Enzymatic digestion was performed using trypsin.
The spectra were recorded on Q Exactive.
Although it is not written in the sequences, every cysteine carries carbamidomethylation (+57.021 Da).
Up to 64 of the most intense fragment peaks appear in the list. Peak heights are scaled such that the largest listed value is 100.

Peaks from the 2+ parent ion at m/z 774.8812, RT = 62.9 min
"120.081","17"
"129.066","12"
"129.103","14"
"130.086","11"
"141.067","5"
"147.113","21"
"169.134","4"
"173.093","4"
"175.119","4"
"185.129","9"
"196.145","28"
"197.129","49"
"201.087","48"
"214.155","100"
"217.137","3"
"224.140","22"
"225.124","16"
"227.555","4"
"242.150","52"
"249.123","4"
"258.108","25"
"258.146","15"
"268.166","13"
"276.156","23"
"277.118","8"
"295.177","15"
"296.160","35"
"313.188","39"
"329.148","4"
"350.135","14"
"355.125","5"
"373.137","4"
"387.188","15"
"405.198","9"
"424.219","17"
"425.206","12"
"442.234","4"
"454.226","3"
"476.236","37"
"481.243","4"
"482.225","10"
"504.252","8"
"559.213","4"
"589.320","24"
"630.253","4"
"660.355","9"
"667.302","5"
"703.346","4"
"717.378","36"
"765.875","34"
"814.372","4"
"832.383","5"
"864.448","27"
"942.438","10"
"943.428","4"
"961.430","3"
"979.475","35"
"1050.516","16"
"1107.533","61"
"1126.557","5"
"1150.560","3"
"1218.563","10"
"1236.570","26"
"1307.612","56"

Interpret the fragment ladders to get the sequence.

Precursor at m/z 774.8812 and 2+, hence neutral mass 1547.748 Da.

y series | from C-terminus | start H2O + H+ (19.018):
y1 147.113: +128.095 = K
y2 276.156: +129.043 = E
y3 405.198: +129.042 = E
y4 476.236: +71.038 = A
y5 589.320: +113.084 = L/I
y6 660.355: +71.035 = A
y7 717.378: +57.023 = G
y8 864.448: +147.070 = F
y9 979.475: +115.027 = D
y10 1050.516: +71.041 = A
y11 1107.533: +57.017 = G
y12 1236.570: +129.037 = E
y13 1307.612: +71.042 = A
MH+ - last y ion: 241.14 = a gap that fits L/I + Q (order open)

b ladder as read from the N-terminus, with a proton (1.007) as the base:
b2 242.150: +241.143 = a gap that fits L/I + Q (order open)
b3 313.188: +71.038 = A
b4 442.234: +129.046 = E
b(n) 832.383: +390.149 = a gap (residues unknown)

The steps fix <241.143>AEGADFGALAEEK, where a mass stands for residues that they leave open. I and L are not distinguished.

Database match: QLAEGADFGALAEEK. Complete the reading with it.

QL accounts for the 241.143 gap (calc. 241.143).
Calculated mass 1547.747 Da; observed 1547.748 Da.

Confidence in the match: high
Ions assigned: y1 (147.113); y2 (276.156); y3 (405.198); y4 (476.236); y5 (589.320); y6 (660.355); y7 (717.378); y8 (864.448); y9 (979.475); y10 (1050.516); y11 (1107.533); y12 (1236.570); y13 (1307.612); b2 (242.150); b3 (313.188); b4 (442.234); b8 (832.383); y1-H2O (129.103); y1-NH3 (130.086); y2-H2O (258.146); y3-H2O (387.188); y12-H2O (1218.563); b2-H2O (224.140); b2-NH3 (225.124); b3-H2O (295.177); b3-NH3 (296.160); b4-H2O (424.219); b4-NH3 (425.206); b5-H2O (481.243); b5-NH3 (482.225); b7-H2O (667.302); b8-H2O (814.372); b10-H2O (942.438); b12-H2O (1126.557); a2 (214.155); precursor-H2O++ (765.875); GA internal (129.066); AE-CO internal (173.093); LA internal (185.129); AE internal (201.087); AEG internal (258.108); AEGA internal (329.148); EGAD internal (373.137); immonium F (120.081)